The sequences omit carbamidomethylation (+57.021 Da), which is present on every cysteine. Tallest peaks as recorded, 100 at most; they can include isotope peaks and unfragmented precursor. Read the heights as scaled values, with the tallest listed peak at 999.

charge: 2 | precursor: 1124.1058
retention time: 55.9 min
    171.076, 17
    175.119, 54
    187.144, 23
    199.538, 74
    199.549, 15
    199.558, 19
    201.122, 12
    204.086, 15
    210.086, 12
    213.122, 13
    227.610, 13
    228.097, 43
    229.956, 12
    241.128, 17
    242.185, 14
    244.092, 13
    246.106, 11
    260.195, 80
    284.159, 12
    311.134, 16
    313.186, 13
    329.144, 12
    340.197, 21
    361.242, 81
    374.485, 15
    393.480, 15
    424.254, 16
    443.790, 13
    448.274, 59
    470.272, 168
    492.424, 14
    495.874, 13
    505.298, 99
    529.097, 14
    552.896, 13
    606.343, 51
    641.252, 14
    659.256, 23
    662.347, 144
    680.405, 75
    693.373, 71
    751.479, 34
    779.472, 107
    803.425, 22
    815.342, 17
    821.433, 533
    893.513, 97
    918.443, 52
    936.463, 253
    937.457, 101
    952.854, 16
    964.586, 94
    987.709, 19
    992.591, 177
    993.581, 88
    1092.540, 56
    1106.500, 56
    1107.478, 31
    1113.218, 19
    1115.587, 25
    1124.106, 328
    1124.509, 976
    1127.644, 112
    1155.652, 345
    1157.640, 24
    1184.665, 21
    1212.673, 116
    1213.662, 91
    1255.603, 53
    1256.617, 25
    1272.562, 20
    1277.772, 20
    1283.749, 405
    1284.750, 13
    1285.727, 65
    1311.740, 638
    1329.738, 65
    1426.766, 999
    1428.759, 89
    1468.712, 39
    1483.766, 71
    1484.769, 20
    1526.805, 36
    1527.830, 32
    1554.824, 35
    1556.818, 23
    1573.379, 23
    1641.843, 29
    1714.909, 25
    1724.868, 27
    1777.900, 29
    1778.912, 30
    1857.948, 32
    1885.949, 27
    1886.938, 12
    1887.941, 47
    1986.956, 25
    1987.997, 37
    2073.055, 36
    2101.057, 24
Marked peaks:
1426.77,b13
821.43,y9
1124.11,p^2
505.30,y5
993.58,b9
361.24,y3
260.20,y2
1483.77,b14
693.37,y7
448.27,y4
918.44,y10-NH3
606.34,y6
228.10,int(STG-H2O)
1988.00,b20
1554.82,b15
1641.84,b16
1724.87,b17-H2O
1115.59,p-NH3^2
2101.06,b21
803.43,y9-H2O
1484.77,b14 iso1
424.25,int(PIVN)
242.19,y2-H2O
313.19,int(VNV)
246.11,int(STG)
Best hit: [+43.0058]-AVTRPIVNVYGVNGASTGSTIK
Est. probability: 0.30
Next best: none of these, probability 0.70
Observed mass: 2246.197 Da

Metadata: The sample originates from Schistosoma mansoni. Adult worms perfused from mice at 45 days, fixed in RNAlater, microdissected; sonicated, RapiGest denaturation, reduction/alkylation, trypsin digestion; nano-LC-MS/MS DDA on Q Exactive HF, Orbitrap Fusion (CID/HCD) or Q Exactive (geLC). Conditions of this sample: material: esophageal fragment; time: adult, 45 days after mouse infection. Digested with trypsin.